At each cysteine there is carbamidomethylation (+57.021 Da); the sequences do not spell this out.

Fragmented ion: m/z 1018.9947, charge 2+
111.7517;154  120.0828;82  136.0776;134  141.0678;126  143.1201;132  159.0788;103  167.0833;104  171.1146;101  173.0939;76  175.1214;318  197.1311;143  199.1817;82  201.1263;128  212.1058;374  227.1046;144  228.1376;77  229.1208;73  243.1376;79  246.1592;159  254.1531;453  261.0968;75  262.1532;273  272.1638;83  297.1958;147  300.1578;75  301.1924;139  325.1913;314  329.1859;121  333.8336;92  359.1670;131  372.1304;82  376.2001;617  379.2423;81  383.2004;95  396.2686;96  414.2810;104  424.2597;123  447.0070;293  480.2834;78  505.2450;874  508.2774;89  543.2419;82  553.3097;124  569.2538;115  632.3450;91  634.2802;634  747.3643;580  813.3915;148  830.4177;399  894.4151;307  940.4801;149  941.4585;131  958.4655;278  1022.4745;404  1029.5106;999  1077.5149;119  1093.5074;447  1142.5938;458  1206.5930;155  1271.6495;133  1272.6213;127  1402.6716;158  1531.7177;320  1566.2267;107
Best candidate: LGTAVEMEIAQM[Oxidation]LEENSR
Reliability: secure
Mods: oxidation on M12
Source protein: Tropomodulin-2 (TMOD2, Q9NZR1)
Protein's organism: Homo sapiens
Order taken from the database: L1-G2, A4-E8
Matched peaks: y1 at 175.1214, y2 at 262.1532, y3 at 376.2001, y4 at 505.2450, y5 at 634.2802, y6 at 747.3643, y7 at 894.4151, y8 at 1022.4745, y9 at 1093.5074, y10 at 1206.5930, b2 at 171.1146, b3 at 272.1638, y3-NH3 at 359.1670, y8-CH4SO at 958.4655, y9-CH4SO at 1029.5106, y10-CH4SO at 1142.5938, y12-CH4SO at 1402.6716, y13-CH4SO at 1531.7177, b3-H2O at 254.1531, b4-H2O at 325.1913, b5-H2O at 424.2597, b6-H2O at 553.3097, b8-H2O at 813.3915, b12-H2O at 1272.6213, a2 at 143.1201, internal-GT-H2O at 141.0678, internal-GT at 159.0788, internal-TA at 173.0939, internal-VE-CO at 201.1263, internal-VE at 229.1208, internal-EI at 243.1376, internal-AVE at 300.1578, internal-GTAV at 329.1859

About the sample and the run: In terms of species, the sample is from Homo sapiens. Fragmentation = HCD.